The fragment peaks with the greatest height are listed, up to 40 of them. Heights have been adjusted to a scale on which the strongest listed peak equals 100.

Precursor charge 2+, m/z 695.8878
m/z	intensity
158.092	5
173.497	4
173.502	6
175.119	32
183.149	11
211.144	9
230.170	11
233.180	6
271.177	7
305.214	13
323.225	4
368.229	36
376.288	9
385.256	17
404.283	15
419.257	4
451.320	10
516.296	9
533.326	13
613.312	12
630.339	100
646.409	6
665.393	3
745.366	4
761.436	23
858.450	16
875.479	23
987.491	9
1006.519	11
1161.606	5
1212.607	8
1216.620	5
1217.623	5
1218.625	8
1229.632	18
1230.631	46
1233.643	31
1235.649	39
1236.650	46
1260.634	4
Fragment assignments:
y1 +R 175.119
y3 +PL 385.256
y4 +M 516.296
y5 +N 630.339
y6 +D 745.366
y7 +L 858.450
y8 +E 987.491
b1 +[+304.2071]-V 404.283
b2 +E 533.326
b3 +L 646.409
b4 +D 761.436
b5 +N 875.479
b6 +M 1006.519
y1-NH3 158.092
y2-NH3 271.177
y3-NH3 368.229
y5-NH3 613.312
a1 376.288
int. PL-CO 183.149
int. PL 211.144
whole tag 305.214
Top hit: [+304.2071]-VELDNMPLR (99%)
Mods: a TMTpro tag on the N-terminus
Intensity explained: 59%
Cleavages seen: 7 of 8
Protein: Non-POU domain-containing octamer-binding protein (Nono, Q5FVM4)
Residues: 132-140
Species: Rattus norvegicus
Neutral mass: 1389.761 Da

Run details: Species: Rattus norvegicus. Recorded for this sample: material: whole brain. Enzymatic digestion was performed using trypsin. For these measurements the instrument was Orbitrap Fusion and fragmentation was done by HCD.